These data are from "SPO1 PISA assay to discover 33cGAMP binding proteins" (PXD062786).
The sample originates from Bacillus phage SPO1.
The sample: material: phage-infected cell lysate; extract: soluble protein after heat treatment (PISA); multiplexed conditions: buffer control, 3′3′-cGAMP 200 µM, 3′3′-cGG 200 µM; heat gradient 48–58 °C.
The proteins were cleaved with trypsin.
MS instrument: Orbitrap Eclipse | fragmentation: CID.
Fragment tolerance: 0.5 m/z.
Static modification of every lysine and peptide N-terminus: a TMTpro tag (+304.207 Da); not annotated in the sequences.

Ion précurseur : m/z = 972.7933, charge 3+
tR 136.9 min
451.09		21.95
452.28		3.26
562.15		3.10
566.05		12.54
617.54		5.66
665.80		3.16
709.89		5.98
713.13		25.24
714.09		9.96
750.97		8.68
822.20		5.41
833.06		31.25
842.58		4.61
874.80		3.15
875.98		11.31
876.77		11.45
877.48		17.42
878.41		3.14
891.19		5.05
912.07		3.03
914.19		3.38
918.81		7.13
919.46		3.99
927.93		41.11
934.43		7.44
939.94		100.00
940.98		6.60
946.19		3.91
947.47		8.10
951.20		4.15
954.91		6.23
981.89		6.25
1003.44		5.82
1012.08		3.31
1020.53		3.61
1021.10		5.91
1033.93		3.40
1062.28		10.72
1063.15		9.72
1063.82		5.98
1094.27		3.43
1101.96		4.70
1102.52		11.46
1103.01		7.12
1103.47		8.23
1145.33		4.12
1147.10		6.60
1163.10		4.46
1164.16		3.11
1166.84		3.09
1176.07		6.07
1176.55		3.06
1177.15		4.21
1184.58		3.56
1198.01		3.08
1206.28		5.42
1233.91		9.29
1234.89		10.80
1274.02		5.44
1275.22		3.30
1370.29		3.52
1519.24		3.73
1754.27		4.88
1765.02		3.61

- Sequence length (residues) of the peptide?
  20 residues long.

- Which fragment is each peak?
  y1	451.09
y2	566.05
y3	713.13
y4	875.98
y6	1062.28
y8^2+	617.54
b10^2+	709.89
b14^2+	927.93
b17^2+	1102.52
b18^2+	1176.07
b19^2+	1233.91
b11-H2O^2+	750.97
b12-H2O^2+	833.06
b14-H2O^2+	918.81
b15-H2O^2+	947.47
b18-H2O^2+	1166.84
b13^2+ or y13-H2O^2+	877.48
y1 isotope	452.28
y3 isotope	714.09

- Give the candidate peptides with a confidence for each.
  GETFDQYEGSTYATGEYFDK (99%)

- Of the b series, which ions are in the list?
  b10, b14, b17, b18 and b19.

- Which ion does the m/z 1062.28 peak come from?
  m/z 1062.28: y6, the last 6 residues (GEYFDK), charge 1+.

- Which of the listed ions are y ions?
  y1, y2, y3, y4, y6 and y8.

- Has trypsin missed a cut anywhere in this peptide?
  The peptide contains none.